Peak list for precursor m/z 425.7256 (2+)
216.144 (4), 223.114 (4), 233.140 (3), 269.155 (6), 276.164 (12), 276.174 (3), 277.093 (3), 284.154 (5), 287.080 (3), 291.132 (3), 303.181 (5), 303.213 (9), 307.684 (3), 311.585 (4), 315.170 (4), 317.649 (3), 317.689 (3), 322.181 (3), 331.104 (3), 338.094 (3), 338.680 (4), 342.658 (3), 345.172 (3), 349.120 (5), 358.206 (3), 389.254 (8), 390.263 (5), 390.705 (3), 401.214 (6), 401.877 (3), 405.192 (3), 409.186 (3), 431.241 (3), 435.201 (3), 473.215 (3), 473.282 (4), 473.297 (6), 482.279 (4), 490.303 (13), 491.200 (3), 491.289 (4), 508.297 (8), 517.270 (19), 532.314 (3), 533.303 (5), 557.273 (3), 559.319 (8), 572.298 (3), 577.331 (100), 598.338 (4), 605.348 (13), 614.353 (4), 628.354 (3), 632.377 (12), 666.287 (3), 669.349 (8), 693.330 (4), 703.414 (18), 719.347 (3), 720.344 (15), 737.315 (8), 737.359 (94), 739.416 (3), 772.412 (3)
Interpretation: IC[+57.0215]STITR [0.75] / IC[+57.0215]STLTR [0.25]
The sequence fits with Ile and with Leu.
Observed mass: 849.437 Da
Peak labels for the first candidate: 276.16 is y2, 389.25 is y3, 490.30 is y4, 577.33 is y5, 737.36 is y6, 559.32 is y5-H2O, 719.35 is y6-H2O, 720.34 is y6-NH3, 557.27 is b5-H2O, 349.12 is int(C[+57.0215]ST)

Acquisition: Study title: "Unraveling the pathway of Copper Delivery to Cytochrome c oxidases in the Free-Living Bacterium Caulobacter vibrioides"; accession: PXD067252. The sample was sourced from Caulobacter vibrioides NA1000. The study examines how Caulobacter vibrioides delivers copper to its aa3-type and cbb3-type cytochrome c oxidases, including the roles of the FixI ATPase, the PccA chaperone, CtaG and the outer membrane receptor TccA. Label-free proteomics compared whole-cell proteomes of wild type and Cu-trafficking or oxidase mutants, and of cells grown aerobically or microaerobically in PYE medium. Recorded for this sample: strain: NA1000; material: whole cells. Protease used: trypsin. MS instrument: timsTOF Pro.